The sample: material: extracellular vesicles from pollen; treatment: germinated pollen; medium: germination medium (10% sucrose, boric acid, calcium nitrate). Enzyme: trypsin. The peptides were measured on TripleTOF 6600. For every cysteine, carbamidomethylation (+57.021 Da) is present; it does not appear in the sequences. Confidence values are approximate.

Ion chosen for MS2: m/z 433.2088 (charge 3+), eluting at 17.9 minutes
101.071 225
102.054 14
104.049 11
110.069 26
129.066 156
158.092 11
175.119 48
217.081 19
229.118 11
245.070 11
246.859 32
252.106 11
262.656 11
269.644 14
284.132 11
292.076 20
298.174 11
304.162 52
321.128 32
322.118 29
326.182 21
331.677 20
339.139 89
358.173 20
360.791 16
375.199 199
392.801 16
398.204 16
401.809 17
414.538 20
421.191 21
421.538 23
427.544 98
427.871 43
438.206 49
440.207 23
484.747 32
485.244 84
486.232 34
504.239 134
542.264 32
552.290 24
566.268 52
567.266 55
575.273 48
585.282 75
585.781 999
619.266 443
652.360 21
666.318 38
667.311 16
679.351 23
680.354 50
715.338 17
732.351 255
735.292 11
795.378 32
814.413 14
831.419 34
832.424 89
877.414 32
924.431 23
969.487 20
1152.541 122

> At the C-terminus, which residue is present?
Arginine, i.e. R.

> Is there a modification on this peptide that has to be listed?
Nope.

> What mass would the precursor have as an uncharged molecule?
Using (m/z − 1.00728) × 3, the mass is 1296.605 Da.

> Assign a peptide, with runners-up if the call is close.
GASNHVLDEAER
Match confidence: 0.99

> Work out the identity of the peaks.
101.071,a2
102.054,imm(E)
110.069,imm(H)
129.066,b2
158.092,y1-NH3
175.119,y1
229.118,LD internal
252.106,NH internal
304.162,y2
321.128,SNH-H2O internal
339.139,SNH internal
358.173,y3-NH3
375.199,y3
438.206,SNHV internal
484.747,y8++
486.232,y4-H2O
504.239,y4
566.268,b6
585.282,y10++
619.266,y5
679.351,b7
732.351,y6
831.419,y7

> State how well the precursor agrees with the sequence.
Theory gives m/z 433.2092; the error is then -1.0 ppm.